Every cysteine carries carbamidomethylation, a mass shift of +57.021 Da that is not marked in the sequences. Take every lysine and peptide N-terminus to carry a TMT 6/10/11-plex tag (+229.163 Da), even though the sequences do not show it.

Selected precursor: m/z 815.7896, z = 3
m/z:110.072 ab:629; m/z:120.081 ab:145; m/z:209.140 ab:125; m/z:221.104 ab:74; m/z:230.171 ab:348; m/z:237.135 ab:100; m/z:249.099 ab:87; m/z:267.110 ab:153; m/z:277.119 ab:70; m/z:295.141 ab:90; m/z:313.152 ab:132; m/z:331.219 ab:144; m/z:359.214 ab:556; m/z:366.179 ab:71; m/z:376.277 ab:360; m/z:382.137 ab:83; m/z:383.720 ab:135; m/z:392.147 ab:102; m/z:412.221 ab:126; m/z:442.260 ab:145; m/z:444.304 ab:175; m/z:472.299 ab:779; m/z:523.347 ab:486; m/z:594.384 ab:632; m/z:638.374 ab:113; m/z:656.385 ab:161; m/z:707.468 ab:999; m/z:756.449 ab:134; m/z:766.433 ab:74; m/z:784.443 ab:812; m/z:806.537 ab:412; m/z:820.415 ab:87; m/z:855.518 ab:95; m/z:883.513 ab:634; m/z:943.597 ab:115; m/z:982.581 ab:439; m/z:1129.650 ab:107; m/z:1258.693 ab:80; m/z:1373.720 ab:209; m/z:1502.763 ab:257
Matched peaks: imm(H) = 110.072 | imm(F) = 120.081 | internal-HV-CO = 209.140 | tag ion = 230.171 | internal-HV = 237.135 | internal-EH-H2O = 249.099 | internal-EH = 267.110 | internal-FE = 277.119 | internal-PSQ-H2O = 295.141 | internal-PSQ = 313.152 | a1 = 331.219 | b1 = 359.214 | internal-EHV = 366.179 | y1 = 376.277 | internal-DEH = 382.137 | internal-FED = 392.147 | internal-PSQV = 412.221 | a2 = 444.304 | b2 = 472.299 | y2 = 523.347 | y3 = 594.384 | b4-H2O = 638.374 | b4 = 656.385 | y4 = 707.468 | a5 = 756.449 | b5-H2O = 766.433 | b5 = 784.443 | y5 = 806.537 | b12(2+) = 820.415 | a6 = 855.518 | b6 = 883.513 | y6 = 943.597 | b7 = 982.581 | b8 = 1129.650 | b9 = 1258.693 | b10 = 1373.720 | b11 = 1502.763
Peptide call: EIPSQVVFEDEHVLAFK
Reliability: firm
Not ruled out: none found
Modified residues: only the fixed ones
Precursor mass error: +4.6 ppm
Matched intensity: 97%
Bond coverage: 15 of 16
Organism: Desulfitobacterium hafniense
Measured neutral mass: 2444.347 Da
Stretches of unproven order: P3-S4

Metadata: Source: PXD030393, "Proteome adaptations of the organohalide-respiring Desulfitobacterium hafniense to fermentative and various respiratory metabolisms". Species of origin: Desulfitobacterium hafniense DCB-2. Recorded for this sample: strain: DCB-2; material: cells; extract: OFF-Gel peptide fraction; fraction: 02. The digest was prepared with trypsin. The instrument was Orbitrap Fusion Lumos, and the fragmentation method was HCD.